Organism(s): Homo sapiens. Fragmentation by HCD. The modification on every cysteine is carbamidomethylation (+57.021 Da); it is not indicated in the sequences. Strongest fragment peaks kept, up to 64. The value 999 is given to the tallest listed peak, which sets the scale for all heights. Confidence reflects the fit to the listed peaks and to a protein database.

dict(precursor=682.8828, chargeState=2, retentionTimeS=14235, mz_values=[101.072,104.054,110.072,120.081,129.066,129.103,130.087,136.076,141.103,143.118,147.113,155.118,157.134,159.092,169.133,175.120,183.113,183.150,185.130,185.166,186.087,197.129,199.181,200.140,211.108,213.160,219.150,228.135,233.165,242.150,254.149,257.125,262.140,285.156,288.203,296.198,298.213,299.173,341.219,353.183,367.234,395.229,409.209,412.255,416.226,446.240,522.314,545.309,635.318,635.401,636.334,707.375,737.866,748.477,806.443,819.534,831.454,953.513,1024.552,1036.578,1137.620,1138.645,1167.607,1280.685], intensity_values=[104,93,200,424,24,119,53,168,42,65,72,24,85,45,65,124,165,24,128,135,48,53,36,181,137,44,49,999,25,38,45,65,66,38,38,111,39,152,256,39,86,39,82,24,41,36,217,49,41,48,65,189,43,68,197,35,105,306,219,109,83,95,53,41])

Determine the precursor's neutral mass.
1363.751 Da, i.e. (m/z − 1.00728) × 2.

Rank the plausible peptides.
LNLAFVANLFN(deam)K
Estimated confidence: high, 99%
Next best: none found

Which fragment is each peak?
228.135 (b2), 120.081 (F immonium), 953.513 (y8), 341.219 (b3), 1024.552 (y9), 806.443 (y7), 707.375 (y6), 200.140 (a2), 299.173 (int. NLA), 211.108 (b2-NH3), 185.130 (int. LA), 129.103 (y1-H2O), 157.134 (int. LA-CO), 409.209 (y3), 147.113 (y1), 262.140 (y2), 636.334 (y5), 130.087 (y1-NH3), 186.087 (int. AN), 395.229 (b4-NH3), 285.156 (int. VAN), 446.240 (int. NLAF), 412.255 (b4)

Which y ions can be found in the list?
y1, y2, y3, y5, y6, y7, y8 and y9.

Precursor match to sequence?
The calculated m/z comes out at 682.8823, for an error of +0.8 ppm.

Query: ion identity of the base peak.
The peak at m/z 228.135 is assigned to b2, which represents the first 2 residues (LN), charge 1+.

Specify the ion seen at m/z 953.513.
Assignment for m/z 953.513: y8, i.e. the last 8 residues (FVANLFNK), charge 1+.